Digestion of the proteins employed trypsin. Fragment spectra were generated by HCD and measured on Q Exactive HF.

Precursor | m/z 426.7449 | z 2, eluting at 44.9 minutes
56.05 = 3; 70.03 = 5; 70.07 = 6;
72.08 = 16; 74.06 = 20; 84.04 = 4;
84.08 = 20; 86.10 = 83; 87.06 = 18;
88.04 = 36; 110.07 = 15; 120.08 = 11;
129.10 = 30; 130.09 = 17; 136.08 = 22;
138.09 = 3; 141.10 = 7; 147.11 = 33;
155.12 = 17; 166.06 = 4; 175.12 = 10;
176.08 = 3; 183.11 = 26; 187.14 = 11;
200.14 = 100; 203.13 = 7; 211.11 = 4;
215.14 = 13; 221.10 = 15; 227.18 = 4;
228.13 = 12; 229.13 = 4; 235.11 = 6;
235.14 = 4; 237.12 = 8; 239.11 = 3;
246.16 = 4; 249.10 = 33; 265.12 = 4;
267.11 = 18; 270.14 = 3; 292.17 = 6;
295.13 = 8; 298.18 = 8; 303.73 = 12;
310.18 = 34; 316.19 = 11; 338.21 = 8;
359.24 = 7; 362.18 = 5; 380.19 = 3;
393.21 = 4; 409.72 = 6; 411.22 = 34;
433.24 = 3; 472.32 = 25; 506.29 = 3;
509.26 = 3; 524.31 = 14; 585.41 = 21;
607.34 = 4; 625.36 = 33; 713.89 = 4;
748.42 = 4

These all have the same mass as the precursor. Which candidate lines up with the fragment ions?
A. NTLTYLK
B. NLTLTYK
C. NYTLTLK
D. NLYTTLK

The answer is B, NLTLTYK. Tally of matched b and y ions: 2 for A, 6 for B, 1 for C and 3 for D.

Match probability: 99%
Identified fragments: 74.06 -> imm. T, 84.08 -> imm. K-NH3, 86.10 -> imm. L/I, 87.06 -> a(1)+, 129.10 -> y(1)-H2O+, 130.09 -> y(1)-NH3+, 136.08 -> imm. Y, 147.11 -> y(1)+, 187.14 -> internal LT-CO, 200.14 -> a(2)+, 211.11 -> b(2)-NH3+, 215.14 -> internal LT, 228.13 -> b(2)+, 237.12 -> internal TY-CO, 265.12 -> internal TY, 292.17 -> y(2)-H2O+, 298.18 -> internal TLT-H2O, 310.18 -> y(2)+, 316.19 -> internal TLT, 393.21 -> y(3)-H2O+, 411.22 -> y(3)+, 524.31 -> y(4)+, 607.34 -> y(5)-H2O+, 625.36 -> y(5)+
Looks chimeric with: EHILLAR [z=2] - 175.12 -> y(1)+, 246.16 -> y(2)+, 267.11 -> b(2)+, 359.24 -> y(3)+, 380.19 -> b(3)+, 472.32 -> y(4)+, 585.41 -> y(5)+